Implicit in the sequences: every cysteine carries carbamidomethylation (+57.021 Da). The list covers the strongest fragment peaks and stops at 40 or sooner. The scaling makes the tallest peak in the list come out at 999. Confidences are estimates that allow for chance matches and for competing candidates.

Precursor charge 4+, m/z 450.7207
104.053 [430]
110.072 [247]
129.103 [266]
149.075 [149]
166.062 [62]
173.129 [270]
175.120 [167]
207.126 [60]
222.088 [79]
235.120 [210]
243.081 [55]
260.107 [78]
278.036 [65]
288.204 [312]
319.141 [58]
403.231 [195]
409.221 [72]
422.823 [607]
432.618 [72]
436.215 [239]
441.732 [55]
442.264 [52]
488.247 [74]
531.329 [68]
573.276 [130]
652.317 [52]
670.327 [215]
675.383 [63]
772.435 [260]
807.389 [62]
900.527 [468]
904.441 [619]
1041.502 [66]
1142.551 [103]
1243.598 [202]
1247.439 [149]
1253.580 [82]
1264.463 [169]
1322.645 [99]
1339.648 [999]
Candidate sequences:
  MQSLPTTHPHPHSSSR, probability 0.99
Modifications: none; Elemental formula: C75H118N26O24S; Calculated monoisotopic mass: 1798.8533 Da; Intensity explained: 37%; Backbone bonds with an ion: 10 of 15; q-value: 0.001; Protein's organism: Mus musculus; Order taken from the database: M1-Q2, S3-P5
Peak annotations: 904.441 [y8], 104.053 [immonium M], 110.072 [immonium H], 436.215 [y4], 670.327 [y6], 1243.598 [y11], 175.120 [y1], 573.276 [y5], 1142.551 [y10], 1322.645 [y12-H2O], 260.107 [b2], 1041.502 [y9], 807.389 [y7], 319.141 [a3], 243.081 [b2-NH3], 652.317 [y6-H2O]

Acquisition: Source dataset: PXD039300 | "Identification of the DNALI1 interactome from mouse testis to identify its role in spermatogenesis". organism=Mus musculus. Sample details: material: testis; genotype: wild type; treatment: anti-DNALI1 immunoprecipitation; extract: anti-DNALI1 immunoprecipitate; method: Orbitrap Fusion HCD DDA. Protease: trypsin. Fragment m/z values are singly charged equivalents where a charge could be assigned, and as recorded otherwise.